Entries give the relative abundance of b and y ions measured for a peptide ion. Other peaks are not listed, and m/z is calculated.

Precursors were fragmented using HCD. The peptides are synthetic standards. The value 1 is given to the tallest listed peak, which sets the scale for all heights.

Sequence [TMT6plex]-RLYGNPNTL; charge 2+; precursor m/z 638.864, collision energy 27
233.15 / 0.190 y2; 386.27 / 0.050 b1; 417.25 / 0.180 b5(2+); 444.25 / 0.260 y4; 465.77 / 0.150 b6(2+); 499.36 / 0.050 b2; 522.79 / 0.660 b7(2+); 573.32 / 1.000 b8(2+); 662.42 / 0.040 b3; 719.44 / 0.030 b4;
833.48 / 0.310 b5; 891.46 / 0.020 y8; 1044.58 / 0.100 b7

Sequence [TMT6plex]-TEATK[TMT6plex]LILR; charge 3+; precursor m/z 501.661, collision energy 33
175.12 / 0.820 y1; 288.20 / 0.051 y2; 331.22 / 0.051 b1; 460.26 / 0.103 b2; 486.84 / 0.026 y6(2+); 495.31 / 0.872 b5(2+); 514.37 / 0.026 y4; 522.36 / 0.282 y7(2+); 531.30 / 0.026 b3; 551.85 / 1.000 b6(2+);
586.88 / 0.179 y8(2+); 608.39 / 1.000 b7(2+); 664.93 / 0.692 b8(2+)

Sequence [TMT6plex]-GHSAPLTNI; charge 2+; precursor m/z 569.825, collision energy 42
132.10 / 0.030 y1; 246.14 / 0.070 y2; 287.19 / 0.070 b1; 291.66 / 0.330 b4(2+); 340.19 / 0.110 b5(2+); 347.19 / 0.020 y3; 396.73 / 0.030 b6(2+); 424.25 / 0.250 b2; 511.28 / 0.470 b3; 557.33 / 0.010 y5;
582.32 / 1.000 b4; 679.37 / 0.060 b5; 792.46 / 0.060 b6

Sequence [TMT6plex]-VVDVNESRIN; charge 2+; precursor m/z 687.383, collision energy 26
133.06 / 0.020 y1; 246.14 / 0.040 y2; 329.24 / 0.360 b1; 428.31 / 0.200 b2; 489.28 / 0.660 y4; 543.33 / 1.000 b3; 564.81 / 0.730 b8(2+); 621.36 / 0.860 b9(2+); 642.40 / 0.160 b4; 732.36 / 0.100 y6;
756.45 / 0.120 b5; 831.43 / 0.880 y7; 885.49 / 0.730 b6; 946.46 / 0.200 y8; 972.52 / 0.050 b7; 1045.53 / 0.520 y9

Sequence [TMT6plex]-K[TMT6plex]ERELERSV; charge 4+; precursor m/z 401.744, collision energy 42
118.09 / 0.340 y1; 205.12 / 0.270 y2; 291.53 / 0.380 b3(3+); 294.22 / 0.840 b1(2+); 334.54 / 0.320 b4(3+); 358.74 / 1.000 b2(2+); 361.22 / 0.370 y3; 444.75 / 0.250 y7(2+); 490.26 / 0.700 y4; 603.35 / 0.450 y5;
622.37 / 0.260 b6(2+); 732.39 / 0.230 y6